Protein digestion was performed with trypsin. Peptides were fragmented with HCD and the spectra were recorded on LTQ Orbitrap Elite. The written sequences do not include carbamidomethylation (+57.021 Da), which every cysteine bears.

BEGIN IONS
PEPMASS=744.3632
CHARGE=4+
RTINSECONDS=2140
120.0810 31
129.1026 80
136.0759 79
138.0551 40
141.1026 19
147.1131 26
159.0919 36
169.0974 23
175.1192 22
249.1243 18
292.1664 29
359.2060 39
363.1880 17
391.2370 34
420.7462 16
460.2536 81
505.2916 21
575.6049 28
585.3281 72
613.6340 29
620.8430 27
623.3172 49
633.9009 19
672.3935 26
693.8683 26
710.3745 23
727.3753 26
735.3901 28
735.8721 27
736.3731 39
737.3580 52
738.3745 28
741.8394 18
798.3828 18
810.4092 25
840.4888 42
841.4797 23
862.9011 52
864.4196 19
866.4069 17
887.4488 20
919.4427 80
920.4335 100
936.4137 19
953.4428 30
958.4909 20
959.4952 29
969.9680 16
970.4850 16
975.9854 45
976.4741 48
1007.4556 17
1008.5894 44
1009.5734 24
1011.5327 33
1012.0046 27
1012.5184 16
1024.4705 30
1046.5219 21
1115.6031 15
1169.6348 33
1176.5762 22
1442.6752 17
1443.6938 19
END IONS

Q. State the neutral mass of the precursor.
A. Mass (neutral) 2973.424 Da, computed as (m/z − 1.00728) × 4.

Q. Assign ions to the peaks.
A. 175.1192 (y1); 359.2060 (y3); 460.2536 (y4); 623.3172 (y5); 737.3580 (y6); 866.4069 (y7); 953.4428 (y8); 1024.4705 (y9); 741.8394 (b12(2+)); 798.3828 (b13(2+)); 862.9011 (b14(2+)); 575.6049 (b14(3+)); 919.4427 (b15(2+)); 975.9854 (b16(2+)); 1176.5762 (b20(2+)); 936.4137 (y8-NH3); 1007.4556 (y9-NH3); 738.3745 (y13-NH3(2+)); 1443.6938 (y24-NH3(2+)); 1046.5219 (b18-NH3(2+)); 136.0759 (imm Y)

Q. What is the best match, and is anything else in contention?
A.
1. AM[Oxidation]EQEVVRQEEHIELIASENYTSPR (confident)

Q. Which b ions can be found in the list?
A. b12, b13, b14, b15, b16 and b20.

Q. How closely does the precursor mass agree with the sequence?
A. Theoretical m/z = 744.3607, thus error = +3.3 ppm.